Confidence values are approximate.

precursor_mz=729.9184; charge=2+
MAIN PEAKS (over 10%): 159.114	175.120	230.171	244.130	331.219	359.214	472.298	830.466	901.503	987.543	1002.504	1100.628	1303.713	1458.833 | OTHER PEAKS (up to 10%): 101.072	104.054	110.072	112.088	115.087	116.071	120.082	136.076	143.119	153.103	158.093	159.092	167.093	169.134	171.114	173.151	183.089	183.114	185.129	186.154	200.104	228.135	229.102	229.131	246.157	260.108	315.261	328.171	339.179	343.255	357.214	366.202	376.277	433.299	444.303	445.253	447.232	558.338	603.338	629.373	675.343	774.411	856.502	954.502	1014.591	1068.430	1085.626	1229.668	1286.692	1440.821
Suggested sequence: [TMT6plex]-EIMQVALAQAR - 99%
Modifications: a TMT 6/10/11-plex tag on the N-terminus; Chemical formula: C60[13C]4H112N17[15N]O18S; Theoretical neutral mass: 1457.8227 Da; Precursor error: -0.3 ppm; Explained intensity: 55%; Backbone bonds with an ion: 9 of 10; Source protein: Polyribonucleotide nucleotidyltransferase (pnp, Q0KCT4)
Ions assigned: 175.120 is y1, 246.157 is y2, 445.253 is y4, 558.338 is y5, 629.373 is y6, 856.502 is y8, 987.543 is y9, 1100.628 is y10, 359.214 is b1, 472.298 is b2, 603.338 is b3, 830.466 is b5, 901.503 is b6, 1014.591 is b7, 1085.626 is b8, 158.093 is y1-17, 229.131 is y2-17, 331.219 is a1, 444.303 is a2, 1458.833 is precursor, 101.072 is imm Q, 104.054 is imm M, 112.088 is imm R-17, 230.171 is tag ion

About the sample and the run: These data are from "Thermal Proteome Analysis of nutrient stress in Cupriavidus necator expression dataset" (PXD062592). Species of origin: Cupriavidus necator H16. Sample conditions: strain: H16; material: cells. Protein digestion was performed with trypsin. Run on Q Exactive. Where isotope peaks gave a fragment's charge, it was converted to its singly charged m/z.